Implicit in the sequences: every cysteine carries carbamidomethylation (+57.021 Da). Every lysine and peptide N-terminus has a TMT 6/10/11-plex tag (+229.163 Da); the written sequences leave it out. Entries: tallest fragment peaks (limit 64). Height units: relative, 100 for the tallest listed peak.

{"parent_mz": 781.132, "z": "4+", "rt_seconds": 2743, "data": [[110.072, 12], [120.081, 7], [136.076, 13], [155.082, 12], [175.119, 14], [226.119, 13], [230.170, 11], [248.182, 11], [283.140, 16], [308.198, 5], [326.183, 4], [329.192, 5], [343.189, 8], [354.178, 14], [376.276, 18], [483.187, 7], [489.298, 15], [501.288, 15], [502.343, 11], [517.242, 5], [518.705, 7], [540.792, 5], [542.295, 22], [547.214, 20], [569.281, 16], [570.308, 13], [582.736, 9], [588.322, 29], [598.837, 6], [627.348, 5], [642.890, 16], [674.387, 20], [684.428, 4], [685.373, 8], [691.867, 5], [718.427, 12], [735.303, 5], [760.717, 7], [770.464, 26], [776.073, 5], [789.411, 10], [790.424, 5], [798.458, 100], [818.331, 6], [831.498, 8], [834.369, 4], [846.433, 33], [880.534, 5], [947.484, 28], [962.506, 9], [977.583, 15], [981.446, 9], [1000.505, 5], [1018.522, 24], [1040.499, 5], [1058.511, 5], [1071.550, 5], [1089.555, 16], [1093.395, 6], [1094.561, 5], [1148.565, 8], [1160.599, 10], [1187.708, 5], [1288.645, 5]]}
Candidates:
1. VGDSPIPGAGAYADDM(+15.99)AGAAAATGDGDTLLR: 0.90
Molecular formula: C128[13C]4H210N35[15N]O49S; Bonds covered: 13 of 30; Source protein: N(4)-(Beta-N-acetylglucosaminyl)-L-asparaginase (Aga, P30919); Protein positions: 234-264; Protein's organism: Rattus norvegicus; Neutral mass: 3120.499 Da; Order not fixed by the main ion series: V1-D3, P7-A17, G18-A19, G26-L30
Peak annotations:
136.076 → Imm-Y
155.082 → internal PG
175.119 → y1
226.119 → internal PGA
230.170 → intact tag
283.140 → internal PGAG
308.198 → internal PIP
354.178 → internal PGAGA
501.288 → b3
517.242 → internal PGAGAY
570.308 → b4-H2O
588.322 → b4
674.387 → y6
685.373 → b5
770.464 → a6
789.411 → y7
798.458 → b6
846.433 → y8
947.484 → y9
1000.505 → y10-H2O
1018.522 → y10
1071.550 → y11-H2O
1089.555 → y11
1160.599 → y12
1288.645 → y14

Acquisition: In terms of species, the sample is from Rattus norvegicus. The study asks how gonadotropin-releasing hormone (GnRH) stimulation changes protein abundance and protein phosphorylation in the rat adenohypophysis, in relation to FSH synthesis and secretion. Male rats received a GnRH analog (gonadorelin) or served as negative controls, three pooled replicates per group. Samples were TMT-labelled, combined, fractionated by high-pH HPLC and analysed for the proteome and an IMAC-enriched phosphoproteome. Digestion of the proteins employed trypsin. Acquisition details: instrument Q Exactive HF, fragmentation HCD.